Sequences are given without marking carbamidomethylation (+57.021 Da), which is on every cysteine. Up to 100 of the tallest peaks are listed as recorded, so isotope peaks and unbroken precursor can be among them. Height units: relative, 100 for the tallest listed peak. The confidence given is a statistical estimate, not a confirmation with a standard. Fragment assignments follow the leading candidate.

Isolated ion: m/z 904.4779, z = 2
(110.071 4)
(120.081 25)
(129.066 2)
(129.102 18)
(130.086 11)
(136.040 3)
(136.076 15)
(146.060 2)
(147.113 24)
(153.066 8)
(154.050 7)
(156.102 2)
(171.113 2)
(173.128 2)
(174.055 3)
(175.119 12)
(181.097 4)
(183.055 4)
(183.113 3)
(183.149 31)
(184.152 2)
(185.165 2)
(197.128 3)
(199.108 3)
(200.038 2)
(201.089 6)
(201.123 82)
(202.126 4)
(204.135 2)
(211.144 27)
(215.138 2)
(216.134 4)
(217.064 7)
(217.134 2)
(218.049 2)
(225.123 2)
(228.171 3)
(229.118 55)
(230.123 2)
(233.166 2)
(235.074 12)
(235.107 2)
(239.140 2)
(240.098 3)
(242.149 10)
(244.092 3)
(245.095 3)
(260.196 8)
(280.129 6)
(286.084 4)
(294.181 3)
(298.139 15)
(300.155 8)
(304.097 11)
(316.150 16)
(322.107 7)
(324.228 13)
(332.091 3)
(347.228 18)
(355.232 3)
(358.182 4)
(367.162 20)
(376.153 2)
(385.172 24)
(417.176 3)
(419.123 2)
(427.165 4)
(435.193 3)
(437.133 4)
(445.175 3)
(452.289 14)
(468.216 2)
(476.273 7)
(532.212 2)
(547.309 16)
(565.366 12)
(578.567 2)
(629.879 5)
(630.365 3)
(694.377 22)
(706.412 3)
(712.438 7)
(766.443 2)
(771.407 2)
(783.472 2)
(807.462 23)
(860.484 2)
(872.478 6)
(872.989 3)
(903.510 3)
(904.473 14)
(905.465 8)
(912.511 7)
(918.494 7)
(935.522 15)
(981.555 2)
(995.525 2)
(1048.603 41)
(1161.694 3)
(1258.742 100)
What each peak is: y1 +K at 147.113, y2 +I at 260.196, y3 +S at 347.228, y4 +E at 476.273, y5 +A at 547.309, y6 +F at 694.377, y7 +L at 807.462, y8 +Q at 935.522, y9 +L at 1048.603, y10 +I at 1161.694, y11 +P at 1258.742, y11^2 at 629.879, b2 +DI at 229.118, b3 +S at 316.150, y1-H2O at 129.102, y1-NH3 at 130.086, y8-NH3 at 918.494, b3-H2O at 298.139, b4-H2O at 385.172, b5-H2O at 532.212, a2 at 201.123, prec-CH4SO^2 at 872.478, PI-CO internal at 183.149, AE internal at 201.089, PI internal at 211.144, SM[Oxidation]-H2O internal at 217.064, SM[Oxidation] internal at 235.074, LQ internal at 242.149, M[Oxidation]P internal at 245.095, SSM[Oxidation]-H2O internal at 304.097, SSM[Oxidation] internal at 322.107, PIL internal at 324.228, ILQ internal at 355.232, M[Oxidation]PI internal at 358.182, ISSM[Oxidation] internal at 435.193, PILQ internal at 452.289, PILQLF internal at 712.438, imm F at 120.081, PI-CO internal 13C at 184.152, a2 13C at 202.126, b2 13C at 230.123
ID: DISSM[Oxidation]PILQLFAESIK, confident, 99%
Calculated monoisotopic mass: 1806.9437 Da | Mass error: -1.4 ppm | Matched intensity: 75% | Bond coverage: 13 of 15 | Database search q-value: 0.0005 | Observed mass: 1806.941 Da

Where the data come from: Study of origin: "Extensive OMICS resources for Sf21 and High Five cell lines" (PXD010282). Species listed for the study: Spodoptera frugiperda and Trichoplusia ni. Recorded for this sample: strain: Sf21; material: cells; extract: tryptic peptides, high pH reversed-phase prefractionated; method: MaxQuant Andromeda peak list, HCD FTMS. The enzyme used for digestion was trypsin. Fragments with a clear isotope pattern were recalculated as singly charged ions.